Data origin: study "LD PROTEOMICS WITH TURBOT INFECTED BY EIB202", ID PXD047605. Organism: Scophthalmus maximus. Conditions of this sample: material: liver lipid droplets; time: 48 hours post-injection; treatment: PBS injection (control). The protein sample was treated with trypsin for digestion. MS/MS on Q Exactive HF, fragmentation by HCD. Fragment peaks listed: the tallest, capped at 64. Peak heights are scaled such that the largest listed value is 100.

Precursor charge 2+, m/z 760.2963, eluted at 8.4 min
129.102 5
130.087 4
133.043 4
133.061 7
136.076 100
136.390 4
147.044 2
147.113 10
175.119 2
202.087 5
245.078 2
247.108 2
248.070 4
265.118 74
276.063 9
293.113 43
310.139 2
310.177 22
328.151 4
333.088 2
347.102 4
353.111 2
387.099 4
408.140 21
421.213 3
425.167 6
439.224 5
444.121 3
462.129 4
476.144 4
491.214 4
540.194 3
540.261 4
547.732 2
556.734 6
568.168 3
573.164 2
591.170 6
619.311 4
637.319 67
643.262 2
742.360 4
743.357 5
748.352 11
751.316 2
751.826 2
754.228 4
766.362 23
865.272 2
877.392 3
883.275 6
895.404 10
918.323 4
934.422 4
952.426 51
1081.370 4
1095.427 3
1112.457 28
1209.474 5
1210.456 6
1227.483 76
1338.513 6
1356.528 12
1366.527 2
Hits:
  YEDC(+57.02)GEEPTEYK, high
Mods: carbamidomethylation on C4
Elemental formula: C64H90N14O27S
Theoretical neutral mass: 1518.5821 Da
Precursor mass error: -2.6 ppm
Bond coverage: 11 of 11
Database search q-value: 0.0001
Stretches of unproven order: none
Ion assignments: 129.10 (y1-H2O), 130.09 (y1-NH3), 133.04 (imm. C(cam)), 136.08 (imm. Y), 147.11 (y1), 245.08 (internal ED), 248.07 (internal DC(+57.02)-CO), 265.12 (a2), 276.06 (internal DC(+57.02)), 293.11 (b2), 310.14 (internal EPT-H2O), 310.18 (y2), 328.15 (internal EPT), 333.09 (internal DC(+57.02)G), 347.10 (internal C(+57.02)GE), 408.14 (b3), 421.21 (y3-H2O), 462.13 (internal EDC(+57.02)G), 476.14 (internal C(+57.02)GEE), 491.21 (internal PTEY), 540.26 (y4), 547.73 (y9-H2O++), 556.73 (y9++), 568.17 (b4), 619.31 (y5-H2O), 637.32 (y5), 748.35 (y6-H2O), 754.23 (b6), 766.36 (y6), 865.27 (b7-H2O), 877.39 (y7-H2O), 883.28 (b7), 895.40 (y7), 934.42 (y8-H2O), 952.43 (y8), 1081.37 (b9), 1095.43 (y9-NH3), 1112.46 (y9), 1209.47 (y10-H2O), 1210.46 (y10-NH3), 1227.48 (y10), 1338.51 (y11-H2O), 1356.53 (y11)